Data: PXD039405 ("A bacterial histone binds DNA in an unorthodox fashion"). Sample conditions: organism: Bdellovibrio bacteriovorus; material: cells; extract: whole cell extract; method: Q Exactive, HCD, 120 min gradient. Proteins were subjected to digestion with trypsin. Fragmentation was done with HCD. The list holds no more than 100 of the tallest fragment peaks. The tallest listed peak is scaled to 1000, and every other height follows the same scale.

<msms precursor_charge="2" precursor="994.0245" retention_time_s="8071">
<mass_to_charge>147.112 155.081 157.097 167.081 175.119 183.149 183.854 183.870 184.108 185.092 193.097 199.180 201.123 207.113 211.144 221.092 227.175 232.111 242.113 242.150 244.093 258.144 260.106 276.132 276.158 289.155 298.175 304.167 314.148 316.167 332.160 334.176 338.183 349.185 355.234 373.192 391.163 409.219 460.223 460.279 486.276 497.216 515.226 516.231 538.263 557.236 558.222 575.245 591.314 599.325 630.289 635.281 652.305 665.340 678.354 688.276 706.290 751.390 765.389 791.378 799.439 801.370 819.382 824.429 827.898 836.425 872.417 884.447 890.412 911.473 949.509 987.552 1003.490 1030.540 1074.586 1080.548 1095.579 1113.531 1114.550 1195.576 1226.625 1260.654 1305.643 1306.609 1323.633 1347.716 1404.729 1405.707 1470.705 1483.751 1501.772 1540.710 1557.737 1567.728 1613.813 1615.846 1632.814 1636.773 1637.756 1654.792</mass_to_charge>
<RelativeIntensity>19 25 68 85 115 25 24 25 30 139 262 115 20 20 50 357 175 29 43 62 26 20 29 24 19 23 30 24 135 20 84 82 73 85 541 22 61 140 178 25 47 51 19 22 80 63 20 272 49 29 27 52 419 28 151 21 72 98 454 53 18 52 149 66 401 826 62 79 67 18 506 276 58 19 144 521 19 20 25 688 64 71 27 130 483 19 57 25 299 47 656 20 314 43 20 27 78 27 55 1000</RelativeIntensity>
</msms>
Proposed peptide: LLQMPGSWSPLVSMAIEK, firm
Modifications: none
Chemical formula: C90H147N21O25S2
Theoretical neutral mass: 1986.0318 Da
Precursor mass error: +1.3 ppm
Matched intensity: 22%
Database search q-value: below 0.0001
Residues whose order the peaks leave open: P10-V12, A15-I16
Explained peaks:
ion	m/z
y14	1501.772
b3	355.234
y9	987.552
b2	227.175
y6	678.354
y10	1074.586
a2	199.180
y14^2	751.390
y15	1632.814
y11	1260.654
y16-NH3^2	872.417
y13	1404.729
y5	591.314
b4	486.276
y14-H2O	1483.751
PGS internal	242.113
SPL internal	298.175
PLVSMA internal	599.325
y12-H2O^2	665.340
y4	460.279
LQM internal	373.192
MAI internal	316.167
y2-H2O	258.144
y12	1347.716
y1	147.112
PGSWS internal	515.226
y2	276.158
Probable co-eluting peptide: GYLPSFQDMLAINEAYR/2 at m/z 994.48, with y1 175.119, b2 221.092, b3 334.176, y2 338.183, y3 409.219, y4 538.263, y5 652.305, y6 765.389, y7 836.425, y8 949.509, y9 1080.548, y10 1195.576, y11 1323.633, y12 1470.705, y13 1557.737, y14 1654.792